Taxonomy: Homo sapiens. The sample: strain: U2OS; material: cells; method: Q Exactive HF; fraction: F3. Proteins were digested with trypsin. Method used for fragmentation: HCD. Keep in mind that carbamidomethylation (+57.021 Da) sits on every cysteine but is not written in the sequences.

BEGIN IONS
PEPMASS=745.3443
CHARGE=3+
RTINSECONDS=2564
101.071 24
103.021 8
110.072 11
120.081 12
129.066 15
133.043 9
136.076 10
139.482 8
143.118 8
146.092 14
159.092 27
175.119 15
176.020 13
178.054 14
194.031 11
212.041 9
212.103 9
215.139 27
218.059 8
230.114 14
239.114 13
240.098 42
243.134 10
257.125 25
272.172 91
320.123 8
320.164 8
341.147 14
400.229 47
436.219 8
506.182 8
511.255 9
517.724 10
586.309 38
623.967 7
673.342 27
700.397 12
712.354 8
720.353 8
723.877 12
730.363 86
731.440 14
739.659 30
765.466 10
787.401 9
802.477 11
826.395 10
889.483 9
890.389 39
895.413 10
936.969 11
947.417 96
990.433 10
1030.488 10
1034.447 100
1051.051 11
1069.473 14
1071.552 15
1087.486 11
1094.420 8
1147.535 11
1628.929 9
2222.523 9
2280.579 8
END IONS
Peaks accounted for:
y1 +R: 175.12
y2 +P: 272.17
y3 +Q: 400.23
y4 +W: 586.31
y5 +S: 673.34
y6 +G: 730.36
y7 +C: 890.39
y8 +G: 947.42
y9 +S: 1034.45
y9^2+: 517.72
y10 +L: 1147.54
b2 +EL: 243.13
b8: 826.40
b11 +SSS: 1087.49
y6-H2O: 712.35
b5-H2O: 511.26
b9-H2O: 895.41
b11-H2O: 1069.47
a2: 215.14
parent-NH3^3+: 739.66
int. TQ-H2O: 212.10
int. GC: 218.06
int. TQ: 230.11
immonium Q: 101.07
immonium C(cam): 133.04
immonium W: 159.09
Top hit: ELTQGPAESSSLSGCGSWQPR
Assignment confidence: 99%
Not ruled out: none close
Mods: only the fixed ones; Molecular formula: C92H144N28O35S; Calculated mass: 2233.0070 Da; Precursor mass error: +1.8 ppm; Explained intensity: 64%; Protein's organism: Homo sapiens; Residues whose order the peaks leave open: E1-L2, T3-E8